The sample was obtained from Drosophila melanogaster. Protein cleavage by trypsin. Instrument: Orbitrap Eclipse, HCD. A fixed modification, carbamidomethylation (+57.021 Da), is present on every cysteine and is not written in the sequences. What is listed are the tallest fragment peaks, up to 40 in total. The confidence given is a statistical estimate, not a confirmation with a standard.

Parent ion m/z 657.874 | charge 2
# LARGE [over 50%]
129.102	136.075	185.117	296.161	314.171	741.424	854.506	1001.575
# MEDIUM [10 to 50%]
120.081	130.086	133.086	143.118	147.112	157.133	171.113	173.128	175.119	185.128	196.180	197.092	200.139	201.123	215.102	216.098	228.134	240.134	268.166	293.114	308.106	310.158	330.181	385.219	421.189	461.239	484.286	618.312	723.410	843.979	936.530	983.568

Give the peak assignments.
* 147.11 = y1 +K
* 385.22 = y3 +HT
* 484.29 = y4 +V
* 741.42 = y7 +GTV
* 854.51 = y8 +L
* 1001.58 = y9 +F
* 215.10 = b2 +(+42.01)-AT
* 314.17 = b3 +V
* 461.24 = b4 +F
* 129.10 = y1-H2O
* 130.09 = y1-NH3
* 723.41 = y7-H2O
* 983.57 = y9-H2O
* 197.09 = b2-H2O
* 296.16 = b3-H2O
* 143.12 = internal LG-CO
* 171.11 = internal LG
* 173.13 = internal TV-CO
* 201.12 = internal TV
* 120.08 = immonium F

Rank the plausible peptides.
(+42.01)-ATVFLGTVVHTK
Conf.: high

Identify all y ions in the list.
y1, y3, y4, y7, y8 and y9.